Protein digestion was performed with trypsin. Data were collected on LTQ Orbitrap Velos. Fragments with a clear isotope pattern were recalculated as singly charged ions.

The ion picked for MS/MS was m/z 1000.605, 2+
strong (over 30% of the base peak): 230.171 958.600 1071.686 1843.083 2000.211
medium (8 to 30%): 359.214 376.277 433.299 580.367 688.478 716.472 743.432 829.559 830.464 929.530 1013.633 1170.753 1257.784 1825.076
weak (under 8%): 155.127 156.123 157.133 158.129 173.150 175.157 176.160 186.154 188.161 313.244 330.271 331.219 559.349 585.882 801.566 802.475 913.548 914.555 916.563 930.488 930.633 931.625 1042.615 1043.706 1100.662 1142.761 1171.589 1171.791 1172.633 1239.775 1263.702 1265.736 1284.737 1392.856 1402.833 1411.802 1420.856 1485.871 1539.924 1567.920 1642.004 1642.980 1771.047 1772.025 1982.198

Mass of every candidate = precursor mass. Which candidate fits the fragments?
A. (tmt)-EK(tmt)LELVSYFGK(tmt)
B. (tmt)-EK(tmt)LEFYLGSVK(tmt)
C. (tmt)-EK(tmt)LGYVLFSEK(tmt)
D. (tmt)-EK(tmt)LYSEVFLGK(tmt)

Option A: (tmt)-EK(tmt)LELVSYFGK(tmt). Matched b and y fragment ions: 19 for A, 8 for B, 6 for C and 8 for D.

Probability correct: 99%
Explained peaks: 376.277 (y1), 433.299 (y2), 580.367 (y3), 743.432 (y4), 830.464 (y5), 929.530 (y6), 1042.615 (y7), 1284.737 (y9), 1642.004 (y10), 359.214 (b1), 716.472 (b2), 829.559 (b3), 958.600 (b4), 1071.686 (b5), 1170.753 (b6), 585.882 (b6^2), 1257.784 (b7), 1420.856 (b8), 1567.920 (b9), 1239.775 (b7-H2O), 1402.833 (b8-H2O), 331.219 (a1), 688.478 (a2), 801.566 (a3), 1142.761 (a6), 1392.856 (a8), 1539.924 (a9), 2000.211 (p), 230.171 (tag ion)